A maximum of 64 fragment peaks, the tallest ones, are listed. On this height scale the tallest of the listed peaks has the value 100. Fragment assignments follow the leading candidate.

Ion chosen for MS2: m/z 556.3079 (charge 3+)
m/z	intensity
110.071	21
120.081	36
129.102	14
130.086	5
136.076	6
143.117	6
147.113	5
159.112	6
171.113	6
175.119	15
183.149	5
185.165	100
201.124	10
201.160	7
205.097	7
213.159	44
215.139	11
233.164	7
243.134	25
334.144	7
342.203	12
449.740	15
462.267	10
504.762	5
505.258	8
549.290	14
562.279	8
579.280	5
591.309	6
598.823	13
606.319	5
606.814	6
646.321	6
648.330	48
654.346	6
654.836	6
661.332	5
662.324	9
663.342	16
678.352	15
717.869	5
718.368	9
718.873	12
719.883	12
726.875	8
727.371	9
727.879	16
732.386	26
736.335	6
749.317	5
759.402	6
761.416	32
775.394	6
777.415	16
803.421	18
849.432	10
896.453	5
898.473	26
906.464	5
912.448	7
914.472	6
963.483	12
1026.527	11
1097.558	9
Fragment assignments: none
Call: no confident match

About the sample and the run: Species in the dataset: Homo sapiens and Mus musculus. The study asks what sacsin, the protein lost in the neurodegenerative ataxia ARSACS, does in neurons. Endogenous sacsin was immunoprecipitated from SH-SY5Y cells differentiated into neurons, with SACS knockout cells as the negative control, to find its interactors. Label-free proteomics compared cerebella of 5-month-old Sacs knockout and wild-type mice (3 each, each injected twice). The peptides come from proteins digested with trypsin. Fragmentation: HCD.